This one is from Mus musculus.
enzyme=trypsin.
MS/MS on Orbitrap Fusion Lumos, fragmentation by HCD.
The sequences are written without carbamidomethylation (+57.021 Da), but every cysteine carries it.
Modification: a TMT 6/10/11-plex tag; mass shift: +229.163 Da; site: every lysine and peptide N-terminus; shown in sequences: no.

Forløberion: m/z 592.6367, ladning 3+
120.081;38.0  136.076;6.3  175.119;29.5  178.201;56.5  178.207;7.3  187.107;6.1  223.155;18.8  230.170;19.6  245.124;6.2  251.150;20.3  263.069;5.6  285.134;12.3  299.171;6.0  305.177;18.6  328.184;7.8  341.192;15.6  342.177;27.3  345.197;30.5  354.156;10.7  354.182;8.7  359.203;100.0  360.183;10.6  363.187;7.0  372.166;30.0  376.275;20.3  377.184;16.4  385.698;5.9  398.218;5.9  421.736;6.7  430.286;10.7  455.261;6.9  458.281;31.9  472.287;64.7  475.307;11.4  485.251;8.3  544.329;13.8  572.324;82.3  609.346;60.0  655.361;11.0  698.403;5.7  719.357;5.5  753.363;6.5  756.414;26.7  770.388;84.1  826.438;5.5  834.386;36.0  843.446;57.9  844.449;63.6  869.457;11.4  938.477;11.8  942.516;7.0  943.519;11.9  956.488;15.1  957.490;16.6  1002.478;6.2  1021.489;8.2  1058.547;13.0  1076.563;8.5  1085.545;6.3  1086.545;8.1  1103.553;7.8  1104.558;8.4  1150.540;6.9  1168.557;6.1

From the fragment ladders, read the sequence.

The uncharged mass of the precursor at m/z 592.6367 (3+) is 1774.888 Da.

With water plus a proton (19.018) as the starting point, the y ladder from the C-terminus reads:
y1 175.119: +156.101 = R
y3 359.203: +184.084 = a gap that may be P + S (this step gives no order)
y4 472.287: +113.084 = L/I
y5 609.346: +137.059 = H
y6 756.414: +147.068 = F
y7 843.446: +87.032 = S
y8 942.516: +99.070 = V
Taking the last y ion from MH+ leaves 833.38 = a stretch that the mass alone does not identify

b ions: N-terminus first, starting mass one proton (1.007):
b1 345.197: +344.190 = D with the terminal +229.16
b2 458.281: +113.084 = L/I
b3 572.324: +114.043 = N
b4 719.357: +147.033 = M(+15.99)
b5 834.386: +115.029 = D

What the steps support is DLNM[+15.9949]DVSFHL<184.084>R; they leave the rest open. I and L are not distinguished.

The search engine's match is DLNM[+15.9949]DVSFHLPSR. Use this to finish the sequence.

184.084: PS, 184.085 by calculation
The whole peptide comes to 1774.888 Da, against 1774.888 measured.

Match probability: 99%
Ion assignments: 359.203 y3, 770.388 b5-64, 572.324 b3, 472.287 y4, 609.346 y5, 843.446 y7, 120.081 imm(F), 834.386 b5, 458.281 b2, 345.197 b1, 372.166 int SFH, 175.119 y1, 342.177 y3-17, 756.414 y6, 251.150 int HL, 230.170 cleaved tag, 223.155 int HL-28, 305.177 y5^2, 957.490 b7-64 iso1, 341.192 y3-18, 956.488 b7-64, 544.329 a3, 285.134 int FH, 869.457 b6-64, 655.361 b4-64, 354.156 int SFH-18, 430.286 a2, 1104.558 b8-64 iso1, 485.251 int SFHL, 1103.553 b8-64, 942.516 y8, 455.261 y4-17, 1002.478 b7-18, 245.124 y2-17, 187.107 int VS, 398.218 int FHL, 263.069 int M[+15.9949]D, 719.357 b4